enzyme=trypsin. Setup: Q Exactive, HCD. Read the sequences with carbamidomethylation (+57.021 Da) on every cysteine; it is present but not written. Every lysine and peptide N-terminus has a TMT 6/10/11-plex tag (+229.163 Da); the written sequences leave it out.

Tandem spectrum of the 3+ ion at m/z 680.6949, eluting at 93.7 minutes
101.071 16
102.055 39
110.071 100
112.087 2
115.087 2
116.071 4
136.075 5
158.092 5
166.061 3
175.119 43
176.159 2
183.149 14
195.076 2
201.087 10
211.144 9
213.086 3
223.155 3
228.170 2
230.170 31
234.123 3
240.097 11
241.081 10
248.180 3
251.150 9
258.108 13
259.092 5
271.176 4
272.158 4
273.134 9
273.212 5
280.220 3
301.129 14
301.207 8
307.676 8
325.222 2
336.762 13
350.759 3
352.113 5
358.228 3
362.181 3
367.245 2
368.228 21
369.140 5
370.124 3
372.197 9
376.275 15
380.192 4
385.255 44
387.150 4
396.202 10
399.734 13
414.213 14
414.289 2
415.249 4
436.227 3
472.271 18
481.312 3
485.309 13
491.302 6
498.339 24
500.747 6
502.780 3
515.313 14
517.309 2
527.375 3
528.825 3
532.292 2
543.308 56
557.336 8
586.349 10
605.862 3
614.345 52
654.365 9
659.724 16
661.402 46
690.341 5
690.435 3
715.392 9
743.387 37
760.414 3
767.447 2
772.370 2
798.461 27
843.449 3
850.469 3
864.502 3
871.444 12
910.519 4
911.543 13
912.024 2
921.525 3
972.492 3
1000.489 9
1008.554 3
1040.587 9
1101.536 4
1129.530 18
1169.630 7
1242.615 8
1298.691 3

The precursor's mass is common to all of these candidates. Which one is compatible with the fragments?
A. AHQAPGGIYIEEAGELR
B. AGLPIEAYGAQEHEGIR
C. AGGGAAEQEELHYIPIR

C
Number of matched b and y ions: 2 for A, 3 for B and 21 for C.

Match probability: 0.99
Peak identities: y1 at 175.119 | y3 at 385.255 | y4 at 498.339 | y5 at 661.402 | y6 at 798.461 | y6++ at 399.734 | y7 at 911.543 | y8 at 1040.587 | y9 at 1169.630 | b1 at 301.207 | b2 at 358.228 | b3 at 415.249 | b4 at 472.271 | b5 at 543.308 | b6 at 614.345 | b7 at 743.387 | b8 at 871.444 | b9 at 1000.489 | b10 at 1129.530 | b11 at 1242.615 | b12++ at 690.341 | y1-NH3 at 158.092 | y2-NH3 at 271.176 | y3-H2O at 367.245 | y3-NH3 at 368.228 | y4-NH3 at 481.312 | a1 at 273.212 | a5 at 515.313 | a6 at 586.349 | a7 at 715.392 | a8 at 843.449 | a9 at 972.492 | a10 at 1101.536 | internal-IP-CO at 183.149 | internal-AE at 201.087 | internal-IP at 211.144 | internal-LH-CO at 223.155 | internal-EQ-H2O at 240.097 | internal-EE-H2O at 241.081 | internal-LH at 251.150 | internal-EQ at 258.108 | internal-EE at 259.092 | internal-HY-CO at 273.134 | internal-HY at 301.129 | internal-ELH-H2O at 362.181 | internal-EQE-H2O at 369.140 | internal-ELH at 380.192 | internal-EQE at 387.150 | internal-LHY at 414.213 | Q immonium at 101.071 | E immonium at 102.055 | H immonium at 110.071 | R-NH3 immonium at 112.087 | Y immonium at 136.075 | cleaved tag at 230.170
Likely co-fragmented peptide: KIM[Oxidation]ADSGPIYDK [z=3] - y1 at 376.275 | y2 at 491.302 | y3 at 654.365 | y4 at 767.447 | y5 at 864.502 | y6 at 921.525 | y7 at 1008.554